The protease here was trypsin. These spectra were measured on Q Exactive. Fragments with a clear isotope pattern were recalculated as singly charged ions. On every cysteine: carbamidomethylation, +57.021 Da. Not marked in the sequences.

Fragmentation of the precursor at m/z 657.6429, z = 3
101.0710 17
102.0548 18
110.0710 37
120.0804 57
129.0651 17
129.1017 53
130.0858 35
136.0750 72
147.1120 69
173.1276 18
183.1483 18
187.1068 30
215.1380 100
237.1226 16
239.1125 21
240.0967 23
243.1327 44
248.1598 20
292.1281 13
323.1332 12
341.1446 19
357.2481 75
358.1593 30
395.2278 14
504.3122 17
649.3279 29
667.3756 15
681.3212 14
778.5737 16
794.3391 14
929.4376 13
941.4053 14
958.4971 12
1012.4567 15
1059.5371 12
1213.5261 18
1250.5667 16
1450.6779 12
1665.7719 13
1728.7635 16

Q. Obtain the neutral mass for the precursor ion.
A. Using (m/z − 1.00728) × 3, the mass is 1969.907 Da.

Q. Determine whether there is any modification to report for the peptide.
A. Yes, list oxidation on M9.

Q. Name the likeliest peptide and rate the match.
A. LEDVSITHM[Oxidation]TFGNDFTK, 99%

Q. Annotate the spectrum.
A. 102.0548 [imm(E)] | 110.0710 [imm(H)] | 120.0804 [imm(F)] | 129.1017 [y1-H2O] | 130.0858 [y1-NH3] | 147.1120 [y1] | 187.1068 [VS internal] | 215.1380 [a2] | 239.1125 [TH internal] | 243.1327 [b2] | 248.1598 [y2] | 358.1593 [b3] | 395.2278 [y3] | 681.3212 [y6] | 929.4376 [y8] | 1213.5261 [y10]